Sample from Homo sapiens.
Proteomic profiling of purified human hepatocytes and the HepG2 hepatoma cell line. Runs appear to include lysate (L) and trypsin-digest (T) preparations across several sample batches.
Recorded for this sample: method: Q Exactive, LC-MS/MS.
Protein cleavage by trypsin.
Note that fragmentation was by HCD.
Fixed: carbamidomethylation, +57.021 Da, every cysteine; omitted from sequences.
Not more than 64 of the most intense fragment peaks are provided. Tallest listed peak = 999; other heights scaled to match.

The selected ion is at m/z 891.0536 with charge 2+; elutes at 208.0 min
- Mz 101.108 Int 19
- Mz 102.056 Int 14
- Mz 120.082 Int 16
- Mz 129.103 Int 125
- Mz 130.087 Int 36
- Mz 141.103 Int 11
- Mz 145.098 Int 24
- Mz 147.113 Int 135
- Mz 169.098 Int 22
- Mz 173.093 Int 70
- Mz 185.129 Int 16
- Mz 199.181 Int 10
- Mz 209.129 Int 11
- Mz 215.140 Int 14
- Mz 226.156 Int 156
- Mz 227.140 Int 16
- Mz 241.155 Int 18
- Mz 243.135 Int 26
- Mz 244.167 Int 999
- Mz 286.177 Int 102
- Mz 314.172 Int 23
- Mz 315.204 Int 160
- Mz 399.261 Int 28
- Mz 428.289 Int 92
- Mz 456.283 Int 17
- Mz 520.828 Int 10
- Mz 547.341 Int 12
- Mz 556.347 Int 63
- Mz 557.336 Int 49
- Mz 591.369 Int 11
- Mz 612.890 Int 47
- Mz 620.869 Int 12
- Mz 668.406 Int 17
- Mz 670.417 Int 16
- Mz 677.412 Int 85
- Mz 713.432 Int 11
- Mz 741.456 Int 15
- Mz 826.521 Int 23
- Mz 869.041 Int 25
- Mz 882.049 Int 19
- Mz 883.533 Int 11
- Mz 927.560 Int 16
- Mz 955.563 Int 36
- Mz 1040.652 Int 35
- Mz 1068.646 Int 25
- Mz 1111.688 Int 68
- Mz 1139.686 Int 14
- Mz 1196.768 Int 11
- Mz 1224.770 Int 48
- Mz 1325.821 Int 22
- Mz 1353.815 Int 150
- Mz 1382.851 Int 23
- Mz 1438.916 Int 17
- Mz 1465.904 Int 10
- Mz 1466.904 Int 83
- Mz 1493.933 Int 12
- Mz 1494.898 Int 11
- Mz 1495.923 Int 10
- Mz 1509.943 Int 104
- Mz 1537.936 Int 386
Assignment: TALLGLTRTLALELAPK 99%
PTMs: none; Formula: C81H145N21O23; Backbone bonds with an ion: 14 of 16; From protein: Dehydrogenase/reductase SDR family member 2, mitochondrial (DHRS2, Q13268); Order not shown by the fragments: T1-A2, L6-T7
Ions assigned: imm(K) = 101.108, imm(E) = 102.056, y1-H2O = 129.103, y1-NH3 = 130.087, int. AP-CO = 141.103, a2 = 145.098, y1 = 147.113, int. AP = 169.098, b2 = 173.093, int. AL = 185.129, int. LT = 215.140, y2-H2O = 226.156, y2-NH3 = 227.140, int. LE = 243.135, y2 = 244.167, b3 = 286.177, int. ALE = 314.172, y3 = 315.204, b4 = 399.261, y4 = 428.289, b5 = 456.283, b10^2 = 520.828, b11-H2O^2 = 547.341, b11^2 = 556.347, y5 = 557.336, b12^2 = 612.890, b13-H2O^2 = 668.406, b7 = 670.417, b13^2 = 677.412, y7 = 741.456, b8 = 826.521, p-H2O^2 = 882.049, b9 = 927.560, b10 = 1040.652, b11 = 1111.688, b12 = 1224.770, y12 = 1325.821, b13 = 1353.815, y13 = 1382.851, b14 = 1466.904, y14 = 1495.923, a15 = 1509.943, b15 = 1537.936